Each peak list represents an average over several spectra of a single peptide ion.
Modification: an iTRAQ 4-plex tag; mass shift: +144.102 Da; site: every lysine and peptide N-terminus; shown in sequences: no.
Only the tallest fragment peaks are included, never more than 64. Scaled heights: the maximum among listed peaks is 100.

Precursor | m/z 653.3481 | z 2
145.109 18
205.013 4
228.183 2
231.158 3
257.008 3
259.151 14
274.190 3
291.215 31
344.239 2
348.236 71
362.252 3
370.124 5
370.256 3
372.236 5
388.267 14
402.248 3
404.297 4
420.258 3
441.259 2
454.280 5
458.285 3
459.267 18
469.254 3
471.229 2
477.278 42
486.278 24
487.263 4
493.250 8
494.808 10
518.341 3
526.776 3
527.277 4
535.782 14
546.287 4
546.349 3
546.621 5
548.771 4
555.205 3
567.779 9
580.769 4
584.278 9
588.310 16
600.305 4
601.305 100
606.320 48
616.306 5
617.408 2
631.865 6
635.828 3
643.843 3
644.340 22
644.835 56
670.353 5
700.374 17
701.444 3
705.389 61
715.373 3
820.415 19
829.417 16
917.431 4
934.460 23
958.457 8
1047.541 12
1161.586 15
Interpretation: NLNDVEEGK
Probability: 99%
Modified residues: only the fixed ones
Calculated mass: 1304.6816 Da
Matched intensity: 78%
Bond coverage: 8 of 8
Stretches of unproven order: none
Ion assignments:
ion	m/z
whole tag	145.109
a1+	231.158
b1+	259.151
y1-NH3+	274.190
y1+	291.215
a2+	344.239
y2+	348.236
b2+	372.236
a3+	458.285
y3-H2O+	459.267
b3-NH3+	469.254
y3+	477.278
b3+	486.278
b4-NH3+	584.278
y4-H2O+	588.310
b4+	601.305
y4+	606.320
precursor-H2O++	644.340
precursor-NH3++	644.835
b5+	700.374
y5+	705.389
y6+	820.415
b6+	829.417
y7-NH3+	917.431
y7+	934.460
b7+	958.457
y8+	1047.541

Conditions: The sample was sourced from Plasmodium falciparum. The technique used to fragment the peptides was HCD.